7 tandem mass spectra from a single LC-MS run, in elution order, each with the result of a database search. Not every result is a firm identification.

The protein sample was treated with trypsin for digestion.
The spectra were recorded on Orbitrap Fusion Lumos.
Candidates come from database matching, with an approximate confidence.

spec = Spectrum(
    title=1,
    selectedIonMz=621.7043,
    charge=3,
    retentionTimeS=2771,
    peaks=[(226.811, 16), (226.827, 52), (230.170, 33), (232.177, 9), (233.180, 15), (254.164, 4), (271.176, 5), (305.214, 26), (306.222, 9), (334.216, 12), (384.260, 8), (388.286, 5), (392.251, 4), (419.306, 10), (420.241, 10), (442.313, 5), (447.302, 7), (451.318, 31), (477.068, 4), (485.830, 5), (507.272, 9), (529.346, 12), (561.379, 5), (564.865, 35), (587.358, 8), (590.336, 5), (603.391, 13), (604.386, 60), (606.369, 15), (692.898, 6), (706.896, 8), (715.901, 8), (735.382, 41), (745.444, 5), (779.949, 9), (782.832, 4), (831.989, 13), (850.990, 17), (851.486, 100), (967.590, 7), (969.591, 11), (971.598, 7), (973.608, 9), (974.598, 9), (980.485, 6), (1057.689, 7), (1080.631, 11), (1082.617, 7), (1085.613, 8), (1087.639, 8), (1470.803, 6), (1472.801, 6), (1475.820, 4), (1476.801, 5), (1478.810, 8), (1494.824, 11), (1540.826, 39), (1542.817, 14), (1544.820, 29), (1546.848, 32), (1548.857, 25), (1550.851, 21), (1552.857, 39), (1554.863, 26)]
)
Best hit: [TMTpro]-S[Formyl]SLDASSK[TMTpro]K[TMTpro]
Match confidence: 85%
Other possibilities: [TMTpro]-SS[Formyl]LDASSK[TMTpro]K[TMTpro], probability 5%
What each peak is for the leading candidate: b4 (735.382) | y5++ (564.865) | y1 (451.318) | tag ion (305.214) | y4++ (529.346) | b1 (420.241) | b2 (507.272) | b8++ (706.896) | y4 (1057.689) | b7 (980.485) | y2++ (442.313) | y3++ (485.830)

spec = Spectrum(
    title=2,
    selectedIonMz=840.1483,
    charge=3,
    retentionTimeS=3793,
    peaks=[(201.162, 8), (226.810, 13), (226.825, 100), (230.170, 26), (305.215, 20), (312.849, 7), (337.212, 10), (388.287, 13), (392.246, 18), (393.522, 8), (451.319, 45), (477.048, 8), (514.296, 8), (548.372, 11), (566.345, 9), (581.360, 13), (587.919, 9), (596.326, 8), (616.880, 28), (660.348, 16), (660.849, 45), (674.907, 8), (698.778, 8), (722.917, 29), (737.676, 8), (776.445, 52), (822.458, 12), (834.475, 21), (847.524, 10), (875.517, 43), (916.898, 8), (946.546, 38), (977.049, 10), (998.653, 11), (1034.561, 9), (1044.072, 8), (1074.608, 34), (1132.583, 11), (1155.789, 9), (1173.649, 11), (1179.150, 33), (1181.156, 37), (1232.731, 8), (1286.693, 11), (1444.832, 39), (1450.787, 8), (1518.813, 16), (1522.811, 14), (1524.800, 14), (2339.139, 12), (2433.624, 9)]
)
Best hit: [TMTpro]-SVS[Formyl]LGVAQPDAYK[TMTpro]DK[TMTpro]
Match confidence: 85%
What each peak is: b5 (776.445) | y1 (451.319) | b6 (875.517) | y7 (1444.832) | b7 (946.546) | b8 (1074.608) | y7++ (722.917) | y5++ (616.880) | parent-NH3+++ (834.475) | tag ion (305.215) | b1 (392.246) | y4++ (581.360) | y9++ (822.458) | y3 (998.653) | b10 (1286.693) | a6 (847.524) | b13++ (977.049) | y2 (566.345) | b14++ (1034.561) | y5 (1232.731)

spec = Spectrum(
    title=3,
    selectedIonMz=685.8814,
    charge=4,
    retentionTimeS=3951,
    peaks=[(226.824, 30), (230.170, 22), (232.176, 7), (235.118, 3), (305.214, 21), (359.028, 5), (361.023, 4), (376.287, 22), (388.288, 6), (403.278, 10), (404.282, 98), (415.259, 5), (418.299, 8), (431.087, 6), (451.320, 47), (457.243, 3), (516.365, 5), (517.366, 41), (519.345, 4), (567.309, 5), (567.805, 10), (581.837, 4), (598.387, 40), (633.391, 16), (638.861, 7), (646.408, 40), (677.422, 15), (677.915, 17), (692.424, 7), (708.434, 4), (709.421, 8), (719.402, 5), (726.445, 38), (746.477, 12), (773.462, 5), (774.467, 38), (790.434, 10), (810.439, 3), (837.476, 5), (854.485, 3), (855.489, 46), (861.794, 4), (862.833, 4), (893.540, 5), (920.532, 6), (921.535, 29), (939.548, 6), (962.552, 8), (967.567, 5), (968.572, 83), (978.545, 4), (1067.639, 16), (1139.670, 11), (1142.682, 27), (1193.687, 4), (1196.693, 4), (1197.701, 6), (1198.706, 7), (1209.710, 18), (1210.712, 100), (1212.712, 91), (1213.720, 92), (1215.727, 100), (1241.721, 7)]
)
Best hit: unknown

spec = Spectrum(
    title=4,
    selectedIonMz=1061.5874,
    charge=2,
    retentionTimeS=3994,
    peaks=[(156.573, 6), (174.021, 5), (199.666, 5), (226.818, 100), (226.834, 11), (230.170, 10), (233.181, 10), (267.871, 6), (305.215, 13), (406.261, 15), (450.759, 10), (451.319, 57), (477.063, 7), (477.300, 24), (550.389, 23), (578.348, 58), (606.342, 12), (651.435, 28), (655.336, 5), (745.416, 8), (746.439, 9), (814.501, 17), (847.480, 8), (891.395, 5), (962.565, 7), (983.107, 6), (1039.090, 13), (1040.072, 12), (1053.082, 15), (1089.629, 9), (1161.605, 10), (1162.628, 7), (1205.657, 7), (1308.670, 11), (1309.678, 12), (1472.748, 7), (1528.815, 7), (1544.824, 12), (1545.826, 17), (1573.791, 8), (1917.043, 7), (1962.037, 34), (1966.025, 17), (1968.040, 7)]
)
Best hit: [TMTpro]-TATPATAS[Formyl]QFYTVK[TMTpro]
Match confidence: 85%
What each peak is: b3 (578.348) | y1 (451.319) | y3 (651.435) | b2 (477.300) | y2 (550.389) | y4 (814.501) | y11 13C (1545.826) | b1 (406.261) | parent-NH3++ (1053.082) | tag ion (305.215) | b10 13C (1309.678) | y11 (1544.824) | b10 (1308.670) | b9 (1161.605) | b5 (746.439) | y6 (1089.629) | b6 (847.480)

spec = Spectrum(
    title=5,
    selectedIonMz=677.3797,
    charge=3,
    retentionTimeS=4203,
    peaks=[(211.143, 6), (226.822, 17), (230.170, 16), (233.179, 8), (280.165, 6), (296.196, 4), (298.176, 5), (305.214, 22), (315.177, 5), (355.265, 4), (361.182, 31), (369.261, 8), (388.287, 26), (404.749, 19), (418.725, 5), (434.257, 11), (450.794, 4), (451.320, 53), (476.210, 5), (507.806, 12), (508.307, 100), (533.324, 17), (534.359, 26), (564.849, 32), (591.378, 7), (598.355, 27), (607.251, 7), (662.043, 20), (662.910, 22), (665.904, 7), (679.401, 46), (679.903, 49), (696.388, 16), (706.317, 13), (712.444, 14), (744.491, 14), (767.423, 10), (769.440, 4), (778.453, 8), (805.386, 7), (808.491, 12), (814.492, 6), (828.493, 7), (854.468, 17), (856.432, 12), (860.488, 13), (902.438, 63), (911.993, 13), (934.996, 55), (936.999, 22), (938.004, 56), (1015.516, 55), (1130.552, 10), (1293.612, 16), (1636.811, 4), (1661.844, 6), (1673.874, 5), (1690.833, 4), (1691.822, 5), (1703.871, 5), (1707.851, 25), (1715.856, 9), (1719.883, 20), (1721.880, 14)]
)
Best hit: [TMTpro]-K[TMTpro]YDIPVVMDS[Formyl]AR
Match confidence: 85%
What each peak is: b3++ (508.307) | y8 (902.438) | y9 (1015.516) | b4++ (564.849) | y3 (361.182) | tag ion (305.214) | b6++ (662.910) | y11 (1293.612) | b7++ (712.444) | y6 (706.317) | y10 (1130.552) | b1++ (369.261) | y7 (805.386) | y5 (607.251) | y4 (476.210) | PVV internal (296.196) | b2++ (450.794)

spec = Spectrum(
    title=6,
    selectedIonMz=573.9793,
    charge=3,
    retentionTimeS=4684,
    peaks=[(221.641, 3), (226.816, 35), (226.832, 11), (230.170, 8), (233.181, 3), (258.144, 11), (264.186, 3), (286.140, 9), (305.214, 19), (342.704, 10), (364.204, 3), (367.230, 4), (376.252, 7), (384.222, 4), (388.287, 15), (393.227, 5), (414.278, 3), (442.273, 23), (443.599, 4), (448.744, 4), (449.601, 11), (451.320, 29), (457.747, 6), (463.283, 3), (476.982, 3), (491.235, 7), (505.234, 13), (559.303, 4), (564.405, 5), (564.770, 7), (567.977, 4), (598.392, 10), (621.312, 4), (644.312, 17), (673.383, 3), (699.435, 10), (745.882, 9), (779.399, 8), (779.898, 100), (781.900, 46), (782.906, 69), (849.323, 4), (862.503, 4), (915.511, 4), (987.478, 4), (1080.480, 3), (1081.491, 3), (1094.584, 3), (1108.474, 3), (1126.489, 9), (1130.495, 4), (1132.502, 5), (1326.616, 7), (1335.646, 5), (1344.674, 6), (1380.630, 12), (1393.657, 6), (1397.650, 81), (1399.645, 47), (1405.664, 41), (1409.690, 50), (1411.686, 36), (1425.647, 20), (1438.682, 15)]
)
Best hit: none found

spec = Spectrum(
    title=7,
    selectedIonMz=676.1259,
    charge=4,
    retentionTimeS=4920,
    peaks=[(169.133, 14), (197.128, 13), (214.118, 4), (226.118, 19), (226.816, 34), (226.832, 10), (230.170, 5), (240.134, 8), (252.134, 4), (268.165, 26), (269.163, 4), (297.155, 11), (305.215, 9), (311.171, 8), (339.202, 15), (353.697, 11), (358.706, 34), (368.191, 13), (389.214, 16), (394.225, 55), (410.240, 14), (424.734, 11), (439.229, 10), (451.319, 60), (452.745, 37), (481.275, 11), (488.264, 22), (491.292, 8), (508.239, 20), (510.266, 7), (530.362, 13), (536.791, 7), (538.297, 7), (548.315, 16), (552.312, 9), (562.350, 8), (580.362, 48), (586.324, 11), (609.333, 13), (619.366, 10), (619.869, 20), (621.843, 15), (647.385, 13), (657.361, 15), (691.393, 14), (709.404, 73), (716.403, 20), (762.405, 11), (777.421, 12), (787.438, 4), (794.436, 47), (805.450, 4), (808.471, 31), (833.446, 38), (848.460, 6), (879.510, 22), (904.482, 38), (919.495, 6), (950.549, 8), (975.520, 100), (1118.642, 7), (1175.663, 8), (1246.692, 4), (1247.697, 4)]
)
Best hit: [TMTpro]-WGVS[Formyl]AAAPVAAAAAGPAAAVEEK[TMTpro]
Match confidence: 80%
What each peak is: b7 (975.520) | y3 (709.404) | y1 (451.319) | y2 (580.362) | b6 (904.482) | b5 (833.446) | y4 (808.471) | APV internal (268.165) | y5 (879.510) | AGP internal (226.118) | b2 (548.315) | AAPV internal (339.202) | PVAAA internal (410.240) | PV-CO internal (169.133) | y3-H2O (691.393) | PV internal (197.128) | b3 (647.385) | PVAAAA internal (481.275) | AAGP internal (297.155) | b4 (762.405) | tag ion (305.215) | AAP internal (240.134) | y2-H2O (562.350) | y9 (1175.663) | y6 (950.549) | b1 (491.292) | AAAP internal (311.171) | y8 (1118.642) | AAA internal (214.118) | y10 13C (1247.697) | y10 (1246.692) | a5 (805.450)